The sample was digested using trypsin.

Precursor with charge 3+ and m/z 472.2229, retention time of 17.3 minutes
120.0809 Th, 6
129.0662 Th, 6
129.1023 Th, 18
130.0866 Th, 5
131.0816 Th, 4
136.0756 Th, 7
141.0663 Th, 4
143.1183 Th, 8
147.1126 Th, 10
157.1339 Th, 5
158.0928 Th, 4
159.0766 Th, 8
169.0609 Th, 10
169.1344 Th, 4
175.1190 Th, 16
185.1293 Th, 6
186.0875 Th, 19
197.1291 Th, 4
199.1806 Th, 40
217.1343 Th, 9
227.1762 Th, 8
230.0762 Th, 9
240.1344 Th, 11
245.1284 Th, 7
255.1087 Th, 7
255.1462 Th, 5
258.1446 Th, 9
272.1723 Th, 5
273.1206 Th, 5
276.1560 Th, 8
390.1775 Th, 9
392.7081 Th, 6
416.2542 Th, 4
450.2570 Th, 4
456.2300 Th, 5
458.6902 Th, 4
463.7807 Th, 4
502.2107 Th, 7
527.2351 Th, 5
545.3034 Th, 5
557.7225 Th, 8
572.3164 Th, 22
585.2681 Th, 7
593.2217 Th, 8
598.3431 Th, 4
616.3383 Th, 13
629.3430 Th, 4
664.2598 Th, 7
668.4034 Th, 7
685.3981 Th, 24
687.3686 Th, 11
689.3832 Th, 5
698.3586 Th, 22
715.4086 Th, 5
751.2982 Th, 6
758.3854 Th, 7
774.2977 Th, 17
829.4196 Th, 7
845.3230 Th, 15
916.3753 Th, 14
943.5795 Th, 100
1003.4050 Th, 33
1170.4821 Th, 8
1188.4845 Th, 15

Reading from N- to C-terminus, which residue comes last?
Tyrosine (Y)

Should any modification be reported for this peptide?
The answer is yes: carbamidomethylation on C9.

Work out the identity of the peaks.
136.0756 [Imm-Y], 199.1806 [a2], 227.1762 [b2], 255.1087 [int GQS-H2O], 273.1206 [int GQS], 390.1775 [y3], 458.6902 [y8²⁺], 502.2107 [y9²⁺], 527.2351 [y4], 557.7225 [y10-NH3²⁺], 774.2977 [y6], 916.3753 [y8], 1003.4050 [y9], 1170.4821 [y11-H2O], 1188.4845 [y11]

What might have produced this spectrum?
LLGQSAASC(cam)HHAY
P(correct): 0.99